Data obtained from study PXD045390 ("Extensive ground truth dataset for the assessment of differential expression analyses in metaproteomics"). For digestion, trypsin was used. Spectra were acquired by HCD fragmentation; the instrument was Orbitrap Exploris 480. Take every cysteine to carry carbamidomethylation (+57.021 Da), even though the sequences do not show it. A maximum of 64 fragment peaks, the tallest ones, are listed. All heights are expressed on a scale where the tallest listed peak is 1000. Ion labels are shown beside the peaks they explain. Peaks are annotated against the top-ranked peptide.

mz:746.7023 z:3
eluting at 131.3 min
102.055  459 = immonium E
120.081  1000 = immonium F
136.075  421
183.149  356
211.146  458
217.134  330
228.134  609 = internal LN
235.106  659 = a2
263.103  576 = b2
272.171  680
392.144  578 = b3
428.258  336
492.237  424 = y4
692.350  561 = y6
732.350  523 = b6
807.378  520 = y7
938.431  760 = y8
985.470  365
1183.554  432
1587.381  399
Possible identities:
  DFELNIPIISSAMDTVTESR 45%
  DFELNIPILSSAMDTVTESR 45%
The I/L forms fit the peaks equally well.